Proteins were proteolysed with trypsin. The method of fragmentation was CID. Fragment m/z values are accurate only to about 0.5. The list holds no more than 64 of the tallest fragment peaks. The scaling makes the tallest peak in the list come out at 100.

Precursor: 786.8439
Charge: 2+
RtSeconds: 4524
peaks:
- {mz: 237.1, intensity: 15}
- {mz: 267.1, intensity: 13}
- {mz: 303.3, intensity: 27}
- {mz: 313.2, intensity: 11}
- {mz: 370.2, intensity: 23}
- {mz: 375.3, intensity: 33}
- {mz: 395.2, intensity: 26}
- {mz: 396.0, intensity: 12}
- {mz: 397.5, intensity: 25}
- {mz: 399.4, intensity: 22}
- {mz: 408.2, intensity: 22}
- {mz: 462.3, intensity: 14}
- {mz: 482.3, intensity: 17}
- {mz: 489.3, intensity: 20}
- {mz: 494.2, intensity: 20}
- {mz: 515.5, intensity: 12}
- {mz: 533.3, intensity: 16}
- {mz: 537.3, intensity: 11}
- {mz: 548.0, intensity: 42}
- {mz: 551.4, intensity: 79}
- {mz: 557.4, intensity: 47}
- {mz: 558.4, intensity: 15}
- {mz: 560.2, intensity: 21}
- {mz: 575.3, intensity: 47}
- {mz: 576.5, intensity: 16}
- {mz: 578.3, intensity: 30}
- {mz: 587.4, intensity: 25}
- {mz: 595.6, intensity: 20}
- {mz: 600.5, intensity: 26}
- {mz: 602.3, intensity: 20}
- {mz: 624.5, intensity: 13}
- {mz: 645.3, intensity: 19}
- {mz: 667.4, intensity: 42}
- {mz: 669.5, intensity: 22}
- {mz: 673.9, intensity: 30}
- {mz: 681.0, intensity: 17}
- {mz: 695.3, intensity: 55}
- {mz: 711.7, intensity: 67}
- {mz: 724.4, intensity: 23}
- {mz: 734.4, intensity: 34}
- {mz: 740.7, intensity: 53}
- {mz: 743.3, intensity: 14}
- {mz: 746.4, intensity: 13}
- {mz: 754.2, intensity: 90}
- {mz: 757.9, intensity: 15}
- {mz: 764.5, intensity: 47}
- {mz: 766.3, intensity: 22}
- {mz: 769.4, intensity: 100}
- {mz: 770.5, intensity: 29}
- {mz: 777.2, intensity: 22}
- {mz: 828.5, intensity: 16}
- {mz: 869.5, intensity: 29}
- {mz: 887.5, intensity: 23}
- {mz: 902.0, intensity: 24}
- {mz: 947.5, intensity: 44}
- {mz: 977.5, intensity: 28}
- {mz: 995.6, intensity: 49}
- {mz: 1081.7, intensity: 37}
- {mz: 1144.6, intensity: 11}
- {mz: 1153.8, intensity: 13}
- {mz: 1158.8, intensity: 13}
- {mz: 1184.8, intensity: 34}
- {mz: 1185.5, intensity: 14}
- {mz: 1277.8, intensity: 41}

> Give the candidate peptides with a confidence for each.
(-17.03)-QTTTYGFSEDADVR [95%]

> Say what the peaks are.
b4-18	397.5
b5-18	560.2
y5	575.3
y5 13C	576.5
b5	578.3
y12^2	681.0
b7-18	764.5
b8	869.5
y9-18	977.5
y9	995.6
y10	1158.8
b11	1184.8

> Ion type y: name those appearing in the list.
y5, y9, y10 and y12.

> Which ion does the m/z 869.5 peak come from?
Assignment for m/z 869.5: b8, i.e. the first 8 residues (QTTTYGFS), charge 1+.